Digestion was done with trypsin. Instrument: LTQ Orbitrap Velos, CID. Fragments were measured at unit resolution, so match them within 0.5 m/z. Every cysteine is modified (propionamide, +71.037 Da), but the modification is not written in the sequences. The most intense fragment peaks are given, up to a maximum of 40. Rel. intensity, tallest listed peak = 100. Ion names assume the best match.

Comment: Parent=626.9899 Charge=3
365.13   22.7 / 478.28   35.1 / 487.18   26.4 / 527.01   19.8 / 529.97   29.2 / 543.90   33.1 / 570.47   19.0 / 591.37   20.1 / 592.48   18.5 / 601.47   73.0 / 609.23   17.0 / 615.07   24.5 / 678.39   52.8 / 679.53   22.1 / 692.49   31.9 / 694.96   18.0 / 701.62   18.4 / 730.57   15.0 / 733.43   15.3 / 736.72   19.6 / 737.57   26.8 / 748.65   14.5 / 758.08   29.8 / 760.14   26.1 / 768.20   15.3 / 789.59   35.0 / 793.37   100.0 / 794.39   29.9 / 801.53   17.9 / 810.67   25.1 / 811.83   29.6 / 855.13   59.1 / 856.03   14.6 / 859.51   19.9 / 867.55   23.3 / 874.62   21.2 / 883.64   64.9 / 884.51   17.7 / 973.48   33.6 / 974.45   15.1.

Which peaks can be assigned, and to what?
m/z 365.13: y3 +SMK
m/z 478.28: y4 +L
m/z 591.37: y5 +I
m/z 678.39: y6 +S
m/z 793.37: y7 +D
m/z 789.59: y14(2+)
m/z 855.13: y15(2+) +M
m/z 883.64: y16(2+) +G
m/z 973.48: b9
m/z 487.18: b9(2+)
m/z 543.90: b10(2+) +L
m/z 601.47: b11(2+) +D
m/z 701.62: b13(2+) +SI
m/z 758.08: b14(2+) +L
m/z 874.62: y16-H2O(2+)
m/z 692.49: b13-H2O(2+)
m/z 801.53: b15(2+) or b7
m/z 679.53: y6 13C
m/z 794.39: y7 13C
m/z 974.45: b9 13C

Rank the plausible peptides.
LGMLKEEGDLDSILSMK
Confidence in the match: 99%

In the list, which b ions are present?
b9, b10, b11, b13 and b14.

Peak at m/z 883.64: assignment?
The peak at m/z 883.64 is assigned to y16(2+), which represents the last 16 residues (GMLKEEGDLDSILSMK), charge 2+.